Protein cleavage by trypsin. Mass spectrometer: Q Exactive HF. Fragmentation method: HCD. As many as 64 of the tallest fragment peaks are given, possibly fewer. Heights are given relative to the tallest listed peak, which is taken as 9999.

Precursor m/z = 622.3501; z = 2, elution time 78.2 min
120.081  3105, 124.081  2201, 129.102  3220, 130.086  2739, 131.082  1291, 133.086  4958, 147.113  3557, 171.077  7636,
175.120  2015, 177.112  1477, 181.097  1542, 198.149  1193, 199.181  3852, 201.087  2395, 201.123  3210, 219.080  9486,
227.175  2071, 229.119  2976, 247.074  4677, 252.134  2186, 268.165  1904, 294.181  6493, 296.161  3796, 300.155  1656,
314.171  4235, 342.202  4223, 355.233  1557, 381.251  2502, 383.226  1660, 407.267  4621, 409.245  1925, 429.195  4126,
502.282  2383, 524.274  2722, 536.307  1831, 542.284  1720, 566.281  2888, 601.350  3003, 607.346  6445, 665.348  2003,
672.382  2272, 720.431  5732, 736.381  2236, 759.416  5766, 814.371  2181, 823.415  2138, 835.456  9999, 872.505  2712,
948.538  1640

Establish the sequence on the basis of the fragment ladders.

The neutral mass is 1242.686 Da for the 2+ precursor at m/z 622.3501.

Take water plus a proton (19.018) as the start and read the y series from the C-terminus:
y1 147.113: +128.095 = K
y2 294.181: +147.068 = F
y3 407.267: +113.086 = L/I
y4 536.307: +129.040 = E
y5 607.346: +71.039 = A
y6 720.431: +113.085 = L/I
y7 835.456: +115.025 = D
y8 948.538: +113.082 = L/I
Step from the last y ion to MH+: 295.15 = a gap, left open

b series, read from the N-terminus, starting from a proton (1.007):
b 296.161: +295.154 = a gap, left open
b 409.245: +113.084 = L/I
b 524.274: +115.029 = D

Putting the steps together: {295.154}LDLAELFK. This is not a full sequence. Leu and Ile weigh the same, so both are written L.

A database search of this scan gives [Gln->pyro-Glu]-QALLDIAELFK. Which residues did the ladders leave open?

295.154: [Gln->pyro-Glu]-QAL, 295.153 by calculation
Calculated mass 1242.686 Da; observed 1242.686 Da.

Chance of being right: 0.99
Matched peaks: {"y7": 835.456, "y2": 294.181, "y5": 607.346, "y6": 720.431, "y3": 407.267, "int IAE": 314.171, "int LLD": 342.202, "int DIAE": 429.195, "b3": 296.161, "y1": 147.113, "y1-H2O": 129.102, "immonium F": 120.081, "y1-NH3": 130.086, "b5": 524.274, "a4": 381.251, "b4": 409.245, "a3": 268.165, "y4": 536.307, "int DIA": 300.155, "y8": 948.538}